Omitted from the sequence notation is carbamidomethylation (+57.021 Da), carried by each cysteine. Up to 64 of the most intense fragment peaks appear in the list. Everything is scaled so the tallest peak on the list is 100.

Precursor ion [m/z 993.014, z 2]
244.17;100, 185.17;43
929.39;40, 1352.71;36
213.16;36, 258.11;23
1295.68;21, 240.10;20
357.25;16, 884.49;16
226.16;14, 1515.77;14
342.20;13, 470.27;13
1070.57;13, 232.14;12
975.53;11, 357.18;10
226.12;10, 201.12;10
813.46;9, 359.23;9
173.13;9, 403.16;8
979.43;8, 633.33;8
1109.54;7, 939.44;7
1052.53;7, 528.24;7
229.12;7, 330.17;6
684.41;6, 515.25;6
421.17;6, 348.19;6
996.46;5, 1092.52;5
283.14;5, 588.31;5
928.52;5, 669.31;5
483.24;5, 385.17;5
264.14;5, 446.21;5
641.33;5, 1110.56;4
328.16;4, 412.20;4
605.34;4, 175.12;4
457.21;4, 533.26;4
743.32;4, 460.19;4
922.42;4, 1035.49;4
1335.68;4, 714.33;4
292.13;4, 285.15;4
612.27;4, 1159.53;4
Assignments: y2 = 244.17; a2 = 185.17; y12 = 1352.71; b2 = 213.16; internal EQ = 258.11; y11 = 1295.68; internal EQ-H2O = 240.10; y3 = 357.25; y8 = 884.49; y2-H2O = 226.16; y13 = 1515.77; b3 = 342.20; b4 = 470.27; y9 = 1070.57; internal VEQ = 357.18; internal PQ = 226.12; internal VE-CO = 201.12; y7 = 813.46; internal EQY-H2O = 403.16; b5 = 633.33; internal VE = 229.12; y6 = 684.41; internal EQY = 421.17; internal GPQ = 283.14; internal PQWA = 483.24; internal QY-CO = 264.14; internal QYGP = 446.21; internal NNV = 328.16; internal PQW = 412.20; internal ENNV = 457.21; y12-NH3 = 1335.68; internal QY = 292.13
Assignment: LVEQYGPQWAENNVIPK - confident, 99%
Chemical formula: C91H137N23O27
Theoretical neutral mass: 1984.0054 Da
Explained intensity: 69%
Cleavages seen: 11 of 16
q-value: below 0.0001
Order taken from the database: L1-V2, P7-Q8, N12-V14, P16-K17

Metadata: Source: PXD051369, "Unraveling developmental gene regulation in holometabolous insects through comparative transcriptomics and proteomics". The sample derives from Bombyx mori. Sample conditions: material: whole animal; time: egg, freshly laid (white); stage: egg. The proteins were cleaved with trypsin. Mass spectrometer: Orbitrap Exploris 480. Fragmentation method: HCD.